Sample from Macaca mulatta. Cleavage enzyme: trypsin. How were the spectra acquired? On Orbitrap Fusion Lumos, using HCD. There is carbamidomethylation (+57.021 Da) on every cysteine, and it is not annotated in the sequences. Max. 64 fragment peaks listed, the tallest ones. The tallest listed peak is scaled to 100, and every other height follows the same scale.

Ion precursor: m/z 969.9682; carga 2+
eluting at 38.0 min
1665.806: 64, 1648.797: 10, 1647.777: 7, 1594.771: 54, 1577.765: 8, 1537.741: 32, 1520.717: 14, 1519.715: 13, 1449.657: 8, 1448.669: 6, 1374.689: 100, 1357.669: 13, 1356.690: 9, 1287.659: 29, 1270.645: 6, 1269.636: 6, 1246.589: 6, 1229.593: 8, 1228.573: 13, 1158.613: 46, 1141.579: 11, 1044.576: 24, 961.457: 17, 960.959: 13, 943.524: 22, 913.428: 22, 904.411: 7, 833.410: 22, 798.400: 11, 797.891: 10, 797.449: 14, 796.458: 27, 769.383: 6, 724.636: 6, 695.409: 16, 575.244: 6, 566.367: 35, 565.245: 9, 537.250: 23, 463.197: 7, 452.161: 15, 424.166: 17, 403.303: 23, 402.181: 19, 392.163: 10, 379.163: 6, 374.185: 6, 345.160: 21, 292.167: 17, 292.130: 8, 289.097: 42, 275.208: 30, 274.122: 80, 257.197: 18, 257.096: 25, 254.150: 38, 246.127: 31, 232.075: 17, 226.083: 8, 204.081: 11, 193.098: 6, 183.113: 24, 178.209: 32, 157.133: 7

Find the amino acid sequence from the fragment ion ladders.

Precursor m/z 969.9682 at 2+ works out to 1937.922 Da neutral mass.

y series read C-terminus first; origin at water plus a proton (19.018):
y2 275.208: +256.190 = tentatively K + K
y3 403.303: +128.095 = K
y4 566.367: +163.064 = Y
y5 695.409: +129.042 = E
y6 796.458: +101.049 = T
y7 943.524: +147.066 = F
y8 1044.576: +101.052 = T
y9 1158.613: +114.037 = N
y10 1287.659: +129.046 = E
y11 1374.689: +87.030 = S
y12 1537.741: +163.052 = Y
y13 1594.771: +57.030 = G
y14 1665.806: +71.035 = A
Interval from the last y ion to the full peptide (MH+): 273.12 = perhaps C(+57.02) + L/I, or S + W (order unknown)

The b ions, taken from the N-terminus, build up from a proton (1.007):
b2 274.122: +273.115 = perhaps C(+57.02) + L/I, or S + W (order unknown)
b3 345.160: +71.038 = A
b4 402.181: +57.021 = G
b5 565.245: +163.064 = Y

Together the steps give [273.115]AGYSENTFTEYK[256.190], with each open stretch written as its mass.

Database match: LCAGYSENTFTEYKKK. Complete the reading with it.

Gap 273.115 -> LC(cam) (273.115)
Gap 256.190 -> KK (256.190)
Whole peptide: calculated 1937.919 Da, measured 1937.922.

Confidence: secure
Explained peaks: 1374.689 y11+, 274.122 b2+, 1665.806 y14+, 1594.771 y13+, 1158.613 y9+, 289.097 internal-CAG, 566.367 y4+, 1537.741 y12+, 246.127 a2+, 275.208 y2+, 1287.659 y10+, 796.458 y6+, 1044.576 y8+, 403.303 y3+, 537.250 a5+, 943.524 y7+, 913.428 y15++, 833.410 y14++, 345.160 b3+, 402.181 b4+, 257.197 y2-H2O+, 292.167 internal-YK, 961.457 precursor-NH3++, 232.075 internal-CA, 695.409 y5+, 452.161 internal-CAGY, 1520.717 y12-NH3+, 1357.669 y11-NH3+, 960.959 precursor-H2O++, 204.081 internal-CA-CO, 798.400 y13++ M+1, 1141.579 y9-NH3+, 1648.797 y14-NH3+, 797.891 y13++, 1356.690 y11-H2O+, 565.245 b5+, 1577.765 y13-NH3+, 292.130 internal-AGY, 904.411 y15-H2O++, 1270.645 y10-NH3+, 769.383 y12++, 374.185 a4+, 379.163 internal-AGYS